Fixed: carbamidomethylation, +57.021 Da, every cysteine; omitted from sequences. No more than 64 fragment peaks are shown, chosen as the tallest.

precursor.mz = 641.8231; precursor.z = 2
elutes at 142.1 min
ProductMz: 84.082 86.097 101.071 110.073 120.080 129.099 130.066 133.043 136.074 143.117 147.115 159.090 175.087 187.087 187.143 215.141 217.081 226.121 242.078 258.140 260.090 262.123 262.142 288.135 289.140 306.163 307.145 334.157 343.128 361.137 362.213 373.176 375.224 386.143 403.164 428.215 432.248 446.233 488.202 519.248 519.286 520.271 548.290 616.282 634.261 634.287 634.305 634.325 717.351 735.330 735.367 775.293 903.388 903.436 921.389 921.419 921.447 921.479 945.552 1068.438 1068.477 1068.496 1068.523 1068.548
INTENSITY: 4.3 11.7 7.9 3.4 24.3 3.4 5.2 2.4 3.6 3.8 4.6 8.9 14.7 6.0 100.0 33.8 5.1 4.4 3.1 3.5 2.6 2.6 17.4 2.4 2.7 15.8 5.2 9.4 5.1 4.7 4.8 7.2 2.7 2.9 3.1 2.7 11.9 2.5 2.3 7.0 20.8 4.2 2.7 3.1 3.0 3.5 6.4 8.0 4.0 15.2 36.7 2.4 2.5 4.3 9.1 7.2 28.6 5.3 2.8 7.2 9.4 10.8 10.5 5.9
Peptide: TLFWTDSGLDK
ID confidence: 99%
Precursor mass error: +5.9 ppm
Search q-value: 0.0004
Order not shown by the fragments: T1-L2
What each peak is: 187.143 (a2), 735.367 (y7), 215.141 (b2), 120.080 (Imm-F), 519.286 (y5), 262.142 (y2), 306.163 (internal FW-CO), 432.248 (y4), 86.097 (Imm-L/I), 1068.496 (y9), 334.157 (internal FW), 159.090 (Imm-W), 921.419 (y8), 373.176 (internal DSGL), 634.305 (y6), 217.081 (internal TD), 362.213 (b3), 361.137 (internal TDSG), 147.115 (y1), 84.082 (Imm-K-NH3), 903.436 (y8-H2O), 717.351 (y7-H2O), 242.078 (internal DSG-H2O), 403.164 (internal WTD), 616.282 (y6-H2O), 548.290 (b4), 375.224 (y3), 260.090 (internal DSG), 288.135 (internal WT)

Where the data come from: In terms of species, the sample is from Xenopus laevis. Proteome analysis of blastocoel fluid from Xenopus laevis embryos to identify secreted proteins, using sensitive nanoLC-MS/MS with miniaturized spray columns. The enzyme used for digestion was trypsin.